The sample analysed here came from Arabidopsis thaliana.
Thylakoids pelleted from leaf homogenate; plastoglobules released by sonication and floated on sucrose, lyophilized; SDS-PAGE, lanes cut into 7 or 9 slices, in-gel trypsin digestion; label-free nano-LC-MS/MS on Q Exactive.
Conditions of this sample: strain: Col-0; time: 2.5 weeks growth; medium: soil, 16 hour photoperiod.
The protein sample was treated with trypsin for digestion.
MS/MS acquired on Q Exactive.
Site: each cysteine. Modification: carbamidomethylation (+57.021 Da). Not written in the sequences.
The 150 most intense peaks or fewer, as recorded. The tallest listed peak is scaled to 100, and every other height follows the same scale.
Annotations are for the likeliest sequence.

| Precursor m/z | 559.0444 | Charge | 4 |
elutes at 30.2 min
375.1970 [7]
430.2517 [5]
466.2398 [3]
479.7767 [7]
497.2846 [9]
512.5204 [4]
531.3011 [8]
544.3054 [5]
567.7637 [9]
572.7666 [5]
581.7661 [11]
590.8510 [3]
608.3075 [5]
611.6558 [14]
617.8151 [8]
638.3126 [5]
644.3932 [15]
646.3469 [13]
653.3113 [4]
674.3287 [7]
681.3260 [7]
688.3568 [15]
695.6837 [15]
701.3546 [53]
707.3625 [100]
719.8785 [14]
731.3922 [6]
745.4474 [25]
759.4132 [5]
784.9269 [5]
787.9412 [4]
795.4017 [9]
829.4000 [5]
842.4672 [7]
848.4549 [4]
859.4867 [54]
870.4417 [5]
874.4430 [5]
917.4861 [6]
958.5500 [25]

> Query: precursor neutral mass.
2232.148 Da; that is (m/z − 1.00728) times 4.

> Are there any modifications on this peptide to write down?
No, there is none to report.

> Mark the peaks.
531.3011 (y4); 644.3932 (y5); 745.4474 (y6); 859.4867 (y7); 430.2517 (y7²⁺); 958.5500 (y8); 479.7767 (y8²⁺); 544.3054 (y9²⁺); 646.3469 (y11²⁺); 719.8785 (y12²⁺); 848.4549 (y14²⁺); 611.6558 (y15³⁺); 688.3568 (y17³⁺); 707.3625 (y18³⁺); 795.4017 (b7); 638.3126 (b11²⁺); 842.4672 (y7-NH3)

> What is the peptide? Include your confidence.
IGTEHEKFGFEVNTLRPMK
Confidence: very high

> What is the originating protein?
Glutamate--cysteine ligase, chloroplastic (GSH1, P46309), residues 110 to 128; number of other genes with the same peptide: 3.

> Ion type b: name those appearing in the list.
b7 and b11.

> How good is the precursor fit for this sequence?
The expected m/z is 559.0413, making the error +5.5 ppm.